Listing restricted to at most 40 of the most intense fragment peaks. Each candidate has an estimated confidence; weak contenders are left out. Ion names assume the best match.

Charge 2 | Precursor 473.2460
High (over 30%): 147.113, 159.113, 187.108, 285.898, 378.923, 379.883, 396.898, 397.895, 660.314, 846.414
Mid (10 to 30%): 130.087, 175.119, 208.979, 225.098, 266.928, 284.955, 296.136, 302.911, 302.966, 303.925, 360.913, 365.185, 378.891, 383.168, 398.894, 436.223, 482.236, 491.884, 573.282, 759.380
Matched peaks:
147.113: y1 +K
365.185: y3 +SM
436.223: y4 +A
573.282: y5 +H
660.314: y6 +S
759.380: y7 +V
846.414: y8 +S
187.108: b2 +VS
130.087: y1-NH3
159.113: a2
296.136: int(SHA)
383.168: int(SHAS)
Sequences that fit:
* VSVSHASMK	99%
Formula: C39H68N12O13S
Precursor error: +2.6 ppm
Organism: Equus caballus
Observed mass: 944.477 Da

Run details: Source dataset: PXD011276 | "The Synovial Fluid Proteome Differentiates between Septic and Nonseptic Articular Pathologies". organism=Equus caballus. The sample: material: synovial fluid; health: healthy; collection: post mortem, abattoir; extract: ProteoMiner low-abundance protein enrichment, on-bead tryptic digest. Digest: trypsin. Instrument = Q Exactive.